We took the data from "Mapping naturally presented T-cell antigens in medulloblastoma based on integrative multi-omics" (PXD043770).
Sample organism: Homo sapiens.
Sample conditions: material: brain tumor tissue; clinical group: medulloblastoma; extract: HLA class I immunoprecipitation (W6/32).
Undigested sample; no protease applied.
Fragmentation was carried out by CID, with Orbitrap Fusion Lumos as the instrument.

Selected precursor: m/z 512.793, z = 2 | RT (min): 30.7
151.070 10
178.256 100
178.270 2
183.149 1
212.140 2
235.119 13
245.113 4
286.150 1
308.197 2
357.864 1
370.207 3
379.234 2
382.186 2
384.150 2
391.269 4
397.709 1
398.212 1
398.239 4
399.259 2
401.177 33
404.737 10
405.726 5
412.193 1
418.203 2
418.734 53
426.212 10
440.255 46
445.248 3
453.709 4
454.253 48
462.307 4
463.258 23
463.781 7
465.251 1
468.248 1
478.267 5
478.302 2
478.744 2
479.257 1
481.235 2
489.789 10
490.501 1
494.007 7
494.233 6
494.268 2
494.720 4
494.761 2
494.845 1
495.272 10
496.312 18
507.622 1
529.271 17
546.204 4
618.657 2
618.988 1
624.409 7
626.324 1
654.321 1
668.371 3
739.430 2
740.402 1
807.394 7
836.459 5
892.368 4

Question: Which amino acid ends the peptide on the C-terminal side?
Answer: V, that is, valine.

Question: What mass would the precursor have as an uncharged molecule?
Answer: 1023.571 Da, from (m/z − 1.00728) × 2.

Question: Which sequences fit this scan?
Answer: REDKPPLAV [99%]

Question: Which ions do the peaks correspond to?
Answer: 286.150 is b2; 308.197 is internal PPL; 379.234 is internal PPLA; 384.150 is b3-NH3; 399.259 is y4; 401.177 is b3; 418.734 is b7^2; 445.248 is b8-H2O^2; 454.253 is b8^2; 496.312 is y5; 529.271 is b4; 624.409 is y6; 626.324 is b5; 739.430 is y7; 836.459 is b7